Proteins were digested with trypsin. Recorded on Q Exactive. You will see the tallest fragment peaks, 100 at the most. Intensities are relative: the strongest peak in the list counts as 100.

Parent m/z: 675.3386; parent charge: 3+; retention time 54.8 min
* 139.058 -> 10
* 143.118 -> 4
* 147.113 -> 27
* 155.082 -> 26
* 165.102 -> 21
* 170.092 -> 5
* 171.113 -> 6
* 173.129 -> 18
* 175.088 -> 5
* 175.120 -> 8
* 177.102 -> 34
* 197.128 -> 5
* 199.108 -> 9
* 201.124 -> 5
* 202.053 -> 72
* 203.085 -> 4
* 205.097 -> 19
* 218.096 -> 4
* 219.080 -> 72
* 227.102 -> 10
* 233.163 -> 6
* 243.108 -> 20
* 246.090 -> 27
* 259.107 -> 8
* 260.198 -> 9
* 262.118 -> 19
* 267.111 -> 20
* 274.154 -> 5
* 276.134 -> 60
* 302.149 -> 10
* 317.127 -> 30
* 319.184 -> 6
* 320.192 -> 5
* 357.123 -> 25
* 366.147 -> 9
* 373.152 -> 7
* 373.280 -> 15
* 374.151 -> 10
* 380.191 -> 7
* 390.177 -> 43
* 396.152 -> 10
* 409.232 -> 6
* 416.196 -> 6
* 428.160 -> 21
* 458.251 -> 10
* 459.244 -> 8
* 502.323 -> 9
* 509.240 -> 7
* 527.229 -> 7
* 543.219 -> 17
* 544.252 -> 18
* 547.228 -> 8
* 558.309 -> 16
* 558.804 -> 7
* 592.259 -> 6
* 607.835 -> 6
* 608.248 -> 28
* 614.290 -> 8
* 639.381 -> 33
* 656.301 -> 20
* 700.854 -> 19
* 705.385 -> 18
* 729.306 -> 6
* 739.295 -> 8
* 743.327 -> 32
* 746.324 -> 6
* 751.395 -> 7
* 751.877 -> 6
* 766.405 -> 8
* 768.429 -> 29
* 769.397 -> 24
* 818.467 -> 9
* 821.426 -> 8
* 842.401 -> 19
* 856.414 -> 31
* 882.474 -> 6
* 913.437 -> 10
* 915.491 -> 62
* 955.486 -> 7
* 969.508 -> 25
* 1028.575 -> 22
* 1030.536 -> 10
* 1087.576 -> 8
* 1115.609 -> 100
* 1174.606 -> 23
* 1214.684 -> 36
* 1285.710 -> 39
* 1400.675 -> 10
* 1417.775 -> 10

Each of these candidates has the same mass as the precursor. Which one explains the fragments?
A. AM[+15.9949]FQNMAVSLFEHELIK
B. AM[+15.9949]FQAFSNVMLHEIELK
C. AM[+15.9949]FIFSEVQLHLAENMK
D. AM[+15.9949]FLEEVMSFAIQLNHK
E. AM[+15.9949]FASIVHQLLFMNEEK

Answer: A, AM[+15.9949]FQNMAVSLFEHELIK.

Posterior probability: 0.99
Annotation: [(147.113, "y1"), (155.082, "b2-CH4SO"), (219.080, "b2"), (260.198, "y2"), (302.149, "b3-CH4SO"), (317.127, "int NMA"), (320.192, "y5 2+"), (366.147, "b3"), (373.280, "y3"), (374.151, "int QNM"), (380.191, "int HEL"), (390.177, "int FQN"), (396.152, "int EHE"), (416.196, "int NMAV"), (458.251, "y7 2+"), (502.323, "y4"), (543.219, "int FEHE"), (544.252, "b5-CH4SO"), (558.309, "y9 2+"), (607.835, "y10 2+"), (608.248, "b5"), (639.381, "y5"), (739.295, "b6"), (746.324, "b7-CH4SO"), (751.395, "y6-NH3"), (768.429, "y6"), (821.426, "y14-NH3 2+"), (915.491, "y7"), (1028.575, "y8"), (1115.609, "y9"), (1214.684, "y10"), (1285.710, "y11")]
Probably co-isolated: GFGFITPESGPDLFVHFR [z=3] - y1 175.120, b2 205.097, b3 262.118, y3 459.244, y5 705.385, y6 818.467, y10 1174.606